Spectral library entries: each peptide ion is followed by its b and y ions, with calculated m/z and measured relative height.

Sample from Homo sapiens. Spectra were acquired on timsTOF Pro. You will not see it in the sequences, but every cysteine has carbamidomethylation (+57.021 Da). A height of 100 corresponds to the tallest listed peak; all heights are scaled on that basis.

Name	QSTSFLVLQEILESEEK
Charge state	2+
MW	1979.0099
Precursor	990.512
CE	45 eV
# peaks
	216.098|32 b_2
	276.155|23 y_2
	317.146|35 b_3
	404.178|37 b_4
	405.198|18 y_3
	492.230|58 y_4
	551.246|40 b_5
	621.273|49 y_5
	664.330|46 b_6
	734.357|55 y_6
	763.398|60 b_7
	847.441|41 y_7
	876.483|56 b_8
	976.483|100 y_8
	1004.541|19 b_9
	1104.542|69 y_9
	1133.584|18 b_10
	1217.626|65 y_10
	1246.668|16 b_11
	1316.694|44 y_11
	1359.752|14 b_12
	1429.778|16 y_12
	1488.794|5 b_13
	1576.847|13 y_13
	1663.879|14 y_14

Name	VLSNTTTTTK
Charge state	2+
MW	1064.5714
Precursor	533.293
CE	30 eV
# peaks
	349.208|32 y_3
	414.235|27 b_4
	450.256|26 y_4
	551.304|32 y_5
	652.351|46 y_6
	766.394|32 y_7
	853.426|100 y_8
	966.510|18 y_9

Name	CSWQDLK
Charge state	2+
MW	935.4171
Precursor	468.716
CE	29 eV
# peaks
	260.197|76 y_2
	375.224|79 y_3
	434.149|60 b_3
	503.282|58 y_4
	689.362|100 y_5
	776.394|38 y_6

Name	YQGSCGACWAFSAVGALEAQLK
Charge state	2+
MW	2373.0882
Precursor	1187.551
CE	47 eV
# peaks
	459.293|83 y_4
	588.335|19 y_5
	701.419|100 y_6
	724.272|64 b_7
	829.478|78 y_8
	884.303|66 b_8
	1086.615|66 y_11
	1141.419|45 b_10
	1233.684|58 y_12
	1304.721|40 y_13

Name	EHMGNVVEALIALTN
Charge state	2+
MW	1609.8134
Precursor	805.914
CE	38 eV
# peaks
	234.108|66 y_2
	347.193|100 y_3
	398.149|56 b_3
	418.230|47 y_4
	531.314|64 y_5
	569.214|57 b_5
	644.398|55 y_6
	668.282|41 b_6
	767.350|30 b_7
	896.393|45 b_8
	967.430|38 b_9
	1080.514|99 b_10
	1193.598|55 b_11
	1264.635|48 b_12
	1377.719|57 b_13

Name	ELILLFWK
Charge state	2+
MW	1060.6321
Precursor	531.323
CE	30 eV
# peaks
	243.134|52 b_2
	333.192|92 y_2
	356.218|65 b_3
	469.302|41 b_4
	480.261|100 y_3
	593.345|56 y_4
	706.429|91 y_5
	819.513|69 y_6

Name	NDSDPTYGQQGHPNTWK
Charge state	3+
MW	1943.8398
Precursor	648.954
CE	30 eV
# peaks
	230.077|27 b_2
	317.109|16 b_3
	333.192|39 y_2
	391.701|23 y_6(2+)
	432.136|15 b_4
	548.270|23 y_9(2+)
	548.283|28 y_4
	576.781|21 y_10(2+)
	645.336|67 y_5
	658.313|49 y_11(2+)
	708.836|26 y_12(2+)
	757.363|100 y_13(2+)
	782.394|18 y_6
	814.876|19 y_14(2+)
	839.416|16 y_7
	858.392|30 y_15(2+)
	915.906|24 y_16(2+)
	967.474|21 y_8
	978.380|17 b_9
	1095.533|21 y_9
	1152.554|21 y_10
	1315.618|10 y_11
	1416.666|12 y_12

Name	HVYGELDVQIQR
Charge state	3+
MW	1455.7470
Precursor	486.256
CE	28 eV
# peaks
	237.135|35 b_2
	303.178|42 y_2
	400.198|34 b_3
	416.262|41 y_3
	457.219|21 b_4
	529.285|6 y_9(2+)
	544.320|100 y_4
	586.262|84 b_5
	643.389|44 y_5
	699.346|5 b_6
	758.416|13 y_6
	814.373|49 b_7
	871.500|15 y_7
	913.441|8 b_8
	1041.500|29 b_9

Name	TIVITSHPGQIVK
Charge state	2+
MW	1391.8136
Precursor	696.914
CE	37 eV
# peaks
	215.139|16 b_2
	246.181|21 y_2
	314.207|62 b_3
	359.265|14 y_3
	427.292|15 b_4
	487.324|15 y_4
	528.339|9 b_5
	544.345|27 y_5
	615.371|8 b_6
	641.398|100 y_6
	752.430|19 b_7
	778.457|28 y_7
	849.483|2 b_8
	865.489|37 y_8
	906.504|6 b_9
	966.537|74 y_9
	1034.563|19 b_10
	1079.621|54 y_10
	1147.647|8 b_11
	1178.689|30 y_11
	1246.715|7 b_12
	1291.773|2 y_12